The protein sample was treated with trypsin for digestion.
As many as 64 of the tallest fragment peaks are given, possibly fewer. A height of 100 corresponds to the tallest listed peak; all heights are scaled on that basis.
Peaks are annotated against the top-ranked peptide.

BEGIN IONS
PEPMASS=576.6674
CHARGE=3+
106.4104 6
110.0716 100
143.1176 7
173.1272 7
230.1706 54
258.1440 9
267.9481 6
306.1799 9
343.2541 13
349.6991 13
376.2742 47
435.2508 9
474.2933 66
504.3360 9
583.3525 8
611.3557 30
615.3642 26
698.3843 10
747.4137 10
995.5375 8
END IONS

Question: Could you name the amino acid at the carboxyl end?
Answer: K = lysine.

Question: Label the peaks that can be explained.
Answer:
376.2742	y1
504.3360	y2
747.4137	y4
343.2541	b1
474.2933	b2
611.3557	b3
306.1799	b3²⁺
698.3843	b4
349.6991	b4²⁺
615.3642	y3-NH3
583.3525	a3
258.1440	SLG internal
110.0716	H immonium
230.1706	cleaved tag

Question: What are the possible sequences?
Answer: (tmt)-LMHSLGIDQQK(tmt)
Reliability: 99%

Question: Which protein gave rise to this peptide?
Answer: Serine/threonine-protein kinase SIK2 (SIK2, Q9H0K1), residues 303 to 313.

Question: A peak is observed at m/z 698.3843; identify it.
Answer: That peak, m/z 698.3843, is b4: the first 4 residues (LMHS), charge 1+.

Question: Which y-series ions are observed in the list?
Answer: y1, y2 and y4.

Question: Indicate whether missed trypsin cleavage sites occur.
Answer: Count: 0.